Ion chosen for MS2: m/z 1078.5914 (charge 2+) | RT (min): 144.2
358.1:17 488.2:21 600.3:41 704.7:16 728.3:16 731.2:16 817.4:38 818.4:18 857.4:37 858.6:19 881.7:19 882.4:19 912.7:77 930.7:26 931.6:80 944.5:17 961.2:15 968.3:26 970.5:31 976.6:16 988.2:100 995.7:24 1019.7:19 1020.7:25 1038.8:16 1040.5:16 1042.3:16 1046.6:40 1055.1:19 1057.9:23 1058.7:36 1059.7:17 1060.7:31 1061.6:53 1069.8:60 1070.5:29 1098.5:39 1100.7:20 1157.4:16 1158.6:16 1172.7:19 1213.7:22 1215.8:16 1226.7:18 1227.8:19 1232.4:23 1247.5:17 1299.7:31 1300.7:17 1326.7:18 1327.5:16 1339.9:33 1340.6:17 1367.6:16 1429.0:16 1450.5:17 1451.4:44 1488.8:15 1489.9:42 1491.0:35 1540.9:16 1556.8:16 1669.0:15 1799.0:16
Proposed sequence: (+229.16)-QLEQELQQLSLELEAR (confidence 99%)
Mods: a TMT 6/10/11-plex tag on the N-terminus; Theoretical neutral mass: 2155.1688 Da; Precursor error: -0.2 ppm; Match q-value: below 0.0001; Protein match: Leucine zipper putative tumor suppressor 2 (LZTS2, Q9BRK4); Location: 630-645
Assignments: y4 at 488.2 | y7 at 817.4 | y9 at 1058.7 | y11 at 1299.7 | y13 at 1556.8 | y15 at 1799.0 | b3 at 600.3 | b4 at 728.3 | b5 at 857.4 | b6 at 970.5 | b7 at 1098.5 | b8 at 1226.7 | b9 at 1339.9 | b12 at 1669.0 | y9-H2O at 1040.5 | b1 or y3-NH3 at 358.1 | precursor-H2O++ at 1069.8 | y7 isotope at 818.4 | y9 isotope at 1059.7 | y11 isotope at 1300.7

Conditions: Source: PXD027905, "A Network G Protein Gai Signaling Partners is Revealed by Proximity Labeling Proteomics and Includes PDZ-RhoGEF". Derived from Homo sapiens. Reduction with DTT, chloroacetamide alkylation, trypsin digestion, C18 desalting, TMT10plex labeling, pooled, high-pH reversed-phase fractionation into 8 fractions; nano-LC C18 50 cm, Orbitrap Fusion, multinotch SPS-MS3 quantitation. Protein digestion was performed with trypsin. Fragmentation was carried out by CID, with Orbitrap Fusion as the instrument. Expect fragment mass errors of up to 0.5 m/z.